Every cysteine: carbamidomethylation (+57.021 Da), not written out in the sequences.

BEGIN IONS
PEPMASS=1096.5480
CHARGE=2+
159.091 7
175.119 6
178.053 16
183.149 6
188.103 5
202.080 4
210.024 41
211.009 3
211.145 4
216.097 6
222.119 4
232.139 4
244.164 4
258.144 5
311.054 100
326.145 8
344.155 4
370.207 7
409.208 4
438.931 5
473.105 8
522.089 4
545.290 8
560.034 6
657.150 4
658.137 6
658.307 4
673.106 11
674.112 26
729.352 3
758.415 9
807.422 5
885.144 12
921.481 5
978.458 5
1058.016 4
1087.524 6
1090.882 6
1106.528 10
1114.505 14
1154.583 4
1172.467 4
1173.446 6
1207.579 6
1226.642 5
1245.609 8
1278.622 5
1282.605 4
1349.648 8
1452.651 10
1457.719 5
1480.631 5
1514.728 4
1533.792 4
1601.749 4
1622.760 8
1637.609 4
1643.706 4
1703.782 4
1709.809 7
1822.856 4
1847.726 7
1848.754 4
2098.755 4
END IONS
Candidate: QQLISGISQMQGDDTATSLAK (90%)
Molecular formula: C90H154N26O35S; Calculated mass: 2191.0791 Da; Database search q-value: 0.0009; Precursor neutral mass: 2191.081 Da
Identified fragments: [(978.458, "y10"), (1106.528, "y11"), (1452.651, "y14"), (1622.760, "y16"), (1709.809, "y17"), (1822.856, "y18"), (370.207, "b3"), (1087.524, "parent-H2O++")]

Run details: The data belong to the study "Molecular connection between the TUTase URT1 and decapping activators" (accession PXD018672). Derived from Arabidopsis thaliana. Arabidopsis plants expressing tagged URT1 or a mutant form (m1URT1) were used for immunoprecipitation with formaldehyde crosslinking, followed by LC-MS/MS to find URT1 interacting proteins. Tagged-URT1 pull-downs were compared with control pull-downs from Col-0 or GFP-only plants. Proteins were cut into peptides with trypsin.